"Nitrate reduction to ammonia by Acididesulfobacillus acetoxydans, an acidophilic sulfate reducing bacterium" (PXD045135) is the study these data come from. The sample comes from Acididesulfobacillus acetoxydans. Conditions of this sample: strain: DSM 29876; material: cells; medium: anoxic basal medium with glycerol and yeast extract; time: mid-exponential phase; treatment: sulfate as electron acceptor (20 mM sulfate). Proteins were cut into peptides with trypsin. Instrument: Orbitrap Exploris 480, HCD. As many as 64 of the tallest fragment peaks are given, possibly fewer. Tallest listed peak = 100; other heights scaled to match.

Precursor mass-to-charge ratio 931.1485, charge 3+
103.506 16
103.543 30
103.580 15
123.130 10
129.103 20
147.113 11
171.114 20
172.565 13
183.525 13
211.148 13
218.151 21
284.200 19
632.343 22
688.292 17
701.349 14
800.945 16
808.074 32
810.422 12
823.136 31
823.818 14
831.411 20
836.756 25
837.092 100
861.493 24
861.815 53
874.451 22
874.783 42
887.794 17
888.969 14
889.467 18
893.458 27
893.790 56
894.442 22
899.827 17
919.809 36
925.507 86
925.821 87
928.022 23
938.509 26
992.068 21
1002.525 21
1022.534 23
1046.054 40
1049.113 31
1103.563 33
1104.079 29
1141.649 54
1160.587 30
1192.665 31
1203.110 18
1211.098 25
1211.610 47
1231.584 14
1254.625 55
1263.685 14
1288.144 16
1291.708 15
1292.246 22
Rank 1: LGLSTNDSQVKQQEAGLKQNFGTEAK
Estimated confidence: 0.99
Explained intensity: 41% | Residues the ladder does not order: K11-E14, A15-L17, Q19-E24
Ion assignments: y1 147.113, y2 218.151, y8 894.442, y9 1022.534, y12 1263.685, y12^2 632.343, y16^2 888.969, y17^2 938.509, y18^2 1002.525, y19^2 1046.054, y20^2 1103.563, y21^2 1160.587, y22^2 1211.098, y23^2 1254.625, y23^3 836.756, y24^3 874.451, y25^3 893.458, b2 171.114, b3 284.200, b7 701.349, y1-18 129.103, y24^3 M+1 874.783, y16^2 M+1 889.467, y25^3 M+1 893.790, y22^2 M+1 1211.610